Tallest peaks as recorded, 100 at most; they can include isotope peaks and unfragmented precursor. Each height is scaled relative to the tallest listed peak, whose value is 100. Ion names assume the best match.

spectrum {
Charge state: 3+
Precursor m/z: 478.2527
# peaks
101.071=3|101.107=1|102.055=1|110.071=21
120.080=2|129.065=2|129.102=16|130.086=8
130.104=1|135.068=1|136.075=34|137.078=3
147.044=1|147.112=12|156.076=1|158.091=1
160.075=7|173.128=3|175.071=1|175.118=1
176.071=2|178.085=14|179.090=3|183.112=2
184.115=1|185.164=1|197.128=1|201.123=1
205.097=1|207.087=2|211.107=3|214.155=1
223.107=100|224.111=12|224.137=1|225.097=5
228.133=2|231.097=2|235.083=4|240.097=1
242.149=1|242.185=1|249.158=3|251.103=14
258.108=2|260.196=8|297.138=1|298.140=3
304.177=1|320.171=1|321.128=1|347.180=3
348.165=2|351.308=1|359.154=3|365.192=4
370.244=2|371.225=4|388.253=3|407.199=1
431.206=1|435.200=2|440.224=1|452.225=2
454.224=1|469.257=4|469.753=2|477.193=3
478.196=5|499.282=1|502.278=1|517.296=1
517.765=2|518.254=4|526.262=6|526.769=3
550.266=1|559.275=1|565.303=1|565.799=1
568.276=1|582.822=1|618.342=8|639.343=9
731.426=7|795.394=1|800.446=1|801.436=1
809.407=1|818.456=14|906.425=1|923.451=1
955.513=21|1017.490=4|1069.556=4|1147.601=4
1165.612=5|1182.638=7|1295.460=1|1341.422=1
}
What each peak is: 101.071 Q immonium, 101.107 K immonium, 102.055 E immonium, 110.071 H immonium, 129.102 y(1)-H2O, 130.086 y(1)-NH3, 130.104 y(1)-H2O isotope, 136.075 Y immonium, 137.078 Y immonium isotope, 147.112 y(1), 173.128 SL-CO internal, 183.112 SL-H2O internal, 184.115 SL-H2O internal isotope, 201.123 SL internal, 207.087 HS-H2O internal, 214.155 QL-CO internal, 223.107 a(2), 224.111 a(2) isotope, 225.097 HS internal, 228.133 LN internal, 231.097 TE internal, 240.097 EQ-H2O internal, 242.149 QL internal, 242.185 y(2)-H2O, 251.103 b(2), 258.108 EQ internal, 260.196 y(2), 359.154 TEQ internal, 365.192 LNH internal, 370.244 y(3)-H2O, 371.225 y(3)-NH3, 388.253 y(3), 452.225 LNHS internal, 469.257 y(8)-H2O^2+, 469.753 y(8)-NH3^2+, 499.282 y(4)-H2O, 517.296 y(4), 582.822 y(10)-H2O^2+, 618.342 y(5), 731.426 y(6), 800.446 y(7)-H2O, 801.436 y(7)-NH3, 818.456 y(7), 955.513 y(8), 1069.556 y(9), 1165.612 y(10)-NH3, 1182.638 y(10)
Top hit: SYLNHSLTEQLK (99%)
PTMs: none | Chemical formula: C63H101N17O21 | Monoisotopic mass: 1431.7358 Da | Precursor mass error: +0.3 ppm | Matched intensity: 75% | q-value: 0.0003 | Precursor neutral mass: 1431.736 Da | Order not fixed by the main ion series: S1-Y2

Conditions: Enzyme: trypsin. The measurements were made on Q Exactive. Peaks come from MaxQuant's processed lists, in which most multiply charged fragments are given as 1+.